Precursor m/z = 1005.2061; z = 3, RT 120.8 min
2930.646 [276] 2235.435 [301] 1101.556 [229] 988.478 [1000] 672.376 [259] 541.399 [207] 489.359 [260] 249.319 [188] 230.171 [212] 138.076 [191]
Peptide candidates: {"(+229.16)-LEAESNDLQEQIADLQAQIADLK(+229.16)": "about even, 60%"}
Matched peaks: 988.478 b7, 489.359 y2, 672.376 b4, 1101.556 b8, 230.171 tag ion

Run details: The biological source of the sample is Danio rerio. Recorded for this sample: material: liver; time: 21 days exposure. The protein sample was treated with trypsin for digestion. Which instrument? Q Exactive.